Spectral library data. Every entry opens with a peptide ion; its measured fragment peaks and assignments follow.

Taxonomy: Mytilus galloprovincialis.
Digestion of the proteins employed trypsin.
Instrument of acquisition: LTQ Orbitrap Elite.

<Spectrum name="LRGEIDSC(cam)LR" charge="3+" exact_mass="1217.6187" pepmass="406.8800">
<moz>102.0550 105.0658 110.0714 112.0871 115.0868 116.0705 133.0431 157.0609 158.0925 168.0880 175.0714 175.1188 185.0557 185.1031 197.1291 202.0823 213.0334 220.0754 230.1701 242.1250 246.1274 248.0701 251.2477 253.1661 254.0771 255.2608 257.2554 259.2748 270.1928 271.1765 288.2032 298.1506 299.2194 310.1876 311.2191 315.1778 317.0914 327.2144 343.1719 345.0868 345.1966 376.2764 393.2251 410.2522 428.2618 431.2068 439.2288 448.2336 455.2735 456.2568 473.2832 523.3337 535.2657 541.3458 544.2480 547.2365 569.3409 612.3824 632.2817 650.2925 660.2763 684.3680 744.3630 766.3915</moz>
<y>0.03 0.05 0.07 0.04 0.04 0.04 0.09 0.03 0.08 0.11 0.03 0.37 0.02 0.02 0.03 0.04 0.02 0.02 0.04 0.03 0.13 0.08 0.05 0.24 0.02 0.06 0.07 0.07 0.12 0.11 0.28 0.02 0.05 0.06 0.03 0.07 0.02 0.08 0.04 0.06 0.03 0.03 0.03 0.05 0.82 0.08 0.03 0.24 0.05 1.00 0.05 0.03 0.55 0.14 0.03 0.03 0.10 0.05 0.20 0.39 0.02 0.12 0.05 0.03</y>
<ion>"E immonium" "" "" "R-NH3 immonium" "" "" "C(cam) immonium" "" "y1-NH3+" "" "" "y1+" "" "" "" "" "" "internal SC(cam)-CO" "" "" "" "internal SC(cam)" "" "b2-NH3+" "" "" "" "" "b2+" "y2-NH3+" "y2+" "" "a3+" "b3-NH3+" "" "" "" "b3+" "internal RGE" "" "" "" "" "" "a4+" "y3-NH3+" "b4-NH3+" "y3+" "" "b4+" "" "" "y4+" "a5+" "" "" "b5+" "" "y5-H2O+" "y5+" "" "b6+" "" ""</ion>
</Spectrum>
Confidence: 99%

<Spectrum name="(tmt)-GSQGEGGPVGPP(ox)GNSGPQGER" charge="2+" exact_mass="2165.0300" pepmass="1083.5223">
<moz>175.1193 230.1705 253.2419 255.2611 257.2550 261.2683 287.1918 346.2289 374.2232 474.2882 502.2832 559.3033 586.2921 643.3178 660.3515 688.3479 721.5211 730.3455 741.5313 745.3671 774.3949 802.3905 871.4446 875.2903 899.4415 901.4194 905.2018 933.5266 935.6616 942.4758 957.5079 970.5148 997.4274 998.5123 1011.5426 1014.4590 1032.1274 1055.5330 1072.4829 1078.4586 1094.4833 1106.6542 1108.5012 1111.5115 1134.4825 1151.2262 1151.5018 1168.5317 1189.3669 1206.1851 1225.2454 1344.4805 1347.6313 1362.1614 1364.6560 1421.6775 1464.9453 1478.6987 1607.7313 1664.7729 1715.5781 1936.8695 1990.8696 2166.0166</moz>
<y>0.11 0.28 0.37 0.50 0.57 0.65 0.12 0.11 0.09 0.07 0.10 0.13 0.07 0.11 0.26 0.23 0.05 0.11 0.06 0.21 0.18 0.65 0.07 0.06 0.07 0.10 0.05 0.05 0.06 0.05 0.05 0.70 0.11 0.37 0.07 0.33 0.07 0.55 0.06 0.05 0.25 0.06 0.06 0.46 0.08 0.06 0.12 1.00 0.06 0.05 0.06 0.07 0.06 0.06 0.47 0.38 0.06 0.45 0.21 0.22 0.07 0.07 0.10 0.22</y>
<ion>"y1+" "cleaved tag" "" "" "" "" "b1+" "a2+" "b2+" "a3+" "b3+" "b4+" "y5+" "y6+" "a5+" "b5+" "" "y7+" "" "b6+" "a7+" "b7+" "a8+" "" "b8+" "y9+" "" "" "" "" "" "a9+" "y10-NH3+" "b9+" "" "y10+" "" "b10+" "" "" "y11-NH3+" "" "" "y11+" "" "" "y12-NH3+" "y12+" "" "" "" "" "y14-NH3+" "" "y14+" "y15+" "" "y16+" "y17+" "y18+" "" "" "" ""</ion>
</Spectrum>
Confidence: 90%